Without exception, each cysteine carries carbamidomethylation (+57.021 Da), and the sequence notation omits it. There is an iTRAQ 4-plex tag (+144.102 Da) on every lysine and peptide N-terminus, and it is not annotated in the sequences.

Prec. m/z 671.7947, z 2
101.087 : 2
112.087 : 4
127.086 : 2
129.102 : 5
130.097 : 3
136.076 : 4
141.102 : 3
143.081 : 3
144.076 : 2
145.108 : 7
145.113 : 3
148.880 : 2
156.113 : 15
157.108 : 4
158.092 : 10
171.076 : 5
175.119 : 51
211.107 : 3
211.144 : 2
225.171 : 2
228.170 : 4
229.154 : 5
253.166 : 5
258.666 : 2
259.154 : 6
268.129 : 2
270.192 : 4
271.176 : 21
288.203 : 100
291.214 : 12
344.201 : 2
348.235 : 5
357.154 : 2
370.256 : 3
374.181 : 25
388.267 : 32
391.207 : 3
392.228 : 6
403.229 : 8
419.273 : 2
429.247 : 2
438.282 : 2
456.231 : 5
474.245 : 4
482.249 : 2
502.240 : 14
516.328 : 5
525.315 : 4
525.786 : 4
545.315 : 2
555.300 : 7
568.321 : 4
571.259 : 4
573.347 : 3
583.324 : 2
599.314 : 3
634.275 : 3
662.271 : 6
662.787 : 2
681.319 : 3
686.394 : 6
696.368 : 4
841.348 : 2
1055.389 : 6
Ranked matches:
1) NDQCYDDIR, probability 99%
Chemical formula: C51[13C]3H83N16[15N]O21S
Monoisotopic mass: 1341.5741 Da
Bond coverage: 7 of 8
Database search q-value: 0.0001
Protein's organism: Homo sapiens
Observed mass: 1341.575 Da
Order not shown by the fragments: Y5-D6
Labelled peaks: 175.119 (y1); 288.203 (y2); 403.229 (y3); 681.319 (y5); 841.348 (y6); 259.154 (b1); 374.181 (b2); 502.240 (b3); 662.271 (b4); 1055.389 (b7); 157.108 (y1-H2O); 158.092 (y1-NH3); 270.192 (y2-H2O); 271.176 (y2-NH3); 357.154 (b2-NH3); 474.245 (a3); 634.275 (a4); 662.787 (precursor-H2O^2); 112.087 (imm(R-NH3)); 136.076 (imm(Y)); 145.108 (intact tag)

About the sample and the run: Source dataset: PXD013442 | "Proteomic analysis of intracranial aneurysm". Sampled organism(s): Homo sapiens. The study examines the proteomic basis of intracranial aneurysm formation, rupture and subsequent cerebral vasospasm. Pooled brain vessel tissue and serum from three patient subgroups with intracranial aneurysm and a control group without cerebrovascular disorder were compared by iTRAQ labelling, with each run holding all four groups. Pooled tissue disrupted in liquid nitrogen, lysed in 0.5% SDS/100 mM TEAB, BCA assay; serum pooled and depleted with MARS-14 column; iTRAQ labelling; LC-MS/MS on LTQ Orbitrap. Experimental condition: material: brain vessel tissue; groups in itraq mix: control and three intracranial aneurysm subgroups (pooled). Digestion enzyme: trypsin. Data were collected with HCD fragmentation on LTQ Orbitrap.